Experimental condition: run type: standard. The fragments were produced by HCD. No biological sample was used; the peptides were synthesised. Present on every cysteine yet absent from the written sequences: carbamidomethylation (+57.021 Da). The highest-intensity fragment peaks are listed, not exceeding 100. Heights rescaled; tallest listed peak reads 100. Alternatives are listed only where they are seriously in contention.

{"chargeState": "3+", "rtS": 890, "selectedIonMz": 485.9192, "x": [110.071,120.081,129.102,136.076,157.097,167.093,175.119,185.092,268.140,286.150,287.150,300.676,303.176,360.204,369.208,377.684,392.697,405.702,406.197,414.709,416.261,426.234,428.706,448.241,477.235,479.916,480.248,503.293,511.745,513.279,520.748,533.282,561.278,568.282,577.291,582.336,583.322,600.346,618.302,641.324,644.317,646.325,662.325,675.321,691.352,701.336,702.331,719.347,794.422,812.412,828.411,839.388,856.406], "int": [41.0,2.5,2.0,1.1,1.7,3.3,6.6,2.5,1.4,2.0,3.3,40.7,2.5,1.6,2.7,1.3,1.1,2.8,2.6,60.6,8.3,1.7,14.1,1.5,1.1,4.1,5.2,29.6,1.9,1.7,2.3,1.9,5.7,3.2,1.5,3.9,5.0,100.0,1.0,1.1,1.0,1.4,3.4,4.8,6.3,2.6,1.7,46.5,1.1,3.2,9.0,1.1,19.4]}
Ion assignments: {"y1": 175.119, "y2": 303.176, "y3": 416.261, "y4": 503.293, "y5": 600.346, "y5(2+)": 300.676, "y6(2+)": 369.208, "y7": 794.422, "y8(2+)": 448.241, "b4": 561.278, "b5": 662.325, "b6": 719.347, "b7": 856.406, "b7(2+)": 428.706, "b8(2+)": 477.235, "b9(2+)": 520.748, "b10(2+)": 577.291, "b11(2+)": 641.324, "y2-NH3": 286.150, "y5-H2O": 582.336, "y5-NH3": 583.322, "y6-H2O(2+)": 360.204, "y11-NH3(2+)": 646.325, "b2-NH3": 287.150, "b5-H2O": 644.317, "b6-H2O": 701.336, "b9-H2O(2+)": 511.745, "b10-H2O(2+)": 568.282, "a4": 533.282, "a6": 691.352, "a7": 828.411, "precursor-H2O(3+)": 479.916, "precursor-NH3(3+)": 480.248, "int. PS-CO": 157.097, "int. PS": 185.092, "int. PSLQ": 426.234, "Imm-H": 110.071, "Imm-F": 120.081}
Interpretation: FRQETGHPSLQR (prob. 99%)
Formula: C62H98N22O19 | Mass error: -1.4 ppm | Explained intensity: 81% | Backbone bonds with an ion: 8 of 11